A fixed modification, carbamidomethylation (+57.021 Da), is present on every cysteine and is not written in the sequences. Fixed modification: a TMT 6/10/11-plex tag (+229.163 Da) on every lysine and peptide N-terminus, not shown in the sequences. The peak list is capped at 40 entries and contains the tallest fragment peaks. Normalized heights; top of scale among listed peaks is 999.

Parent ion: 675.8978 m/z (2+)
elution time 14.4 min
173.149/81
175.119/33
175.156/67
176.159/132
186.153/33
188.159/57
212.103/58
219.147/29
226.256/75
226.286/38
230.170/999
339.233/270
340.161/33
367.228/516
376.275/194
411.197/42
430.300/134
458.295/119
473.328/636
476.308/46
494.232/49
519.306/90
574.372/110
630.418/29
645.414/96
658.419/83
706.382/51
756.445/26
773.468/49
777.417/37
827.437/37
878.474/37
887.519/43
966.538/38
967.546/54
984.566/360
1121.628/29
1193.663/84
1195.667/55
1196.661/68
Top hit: HPNQATPK (confidence 0.99)
Chemical formula: C54[13C]8H101N15[15N]2O16
Precursor error: -0.8 ppm
Share of listed intensity explained: 72%
Backbone bonds with an ion: 7 of 7
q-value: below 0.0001
Protein match: Enhancer of mRNA-decapping protein 3 (EDC3, Q96F86)
Residues: 168-175
Measured neutral mass: 1349.781 Da
Explained peaks: PN internal at 212.10; whole tag at 230.17; a1 at 339.23; PNQ internal at 340.16; b1 at 367.23; y1 at 376.28; PNQA internal at 411.20; y2 at 473.33; y3 at 574.37; y4 at 645.41; b4 at 706.38; y5-17 at 756.45; y5 at 773.47; b5 at 777.42; b6 at 878.47; y6 at 887.52; y7-17 at 967.55; y7 at 984.57

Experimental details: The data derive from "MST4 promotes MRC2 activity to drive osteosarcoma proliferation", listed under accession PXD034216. Source organism: Homo sapiens. Conditions of this sample: strain: SaOS-2; material: osteosarcoma cells; tmt mix: MST4 overexpression and empty vector control, three replicates each. Proteins were digested with trypsin. MS2 spectra: HCD, acquired on Orbitrap Fusion.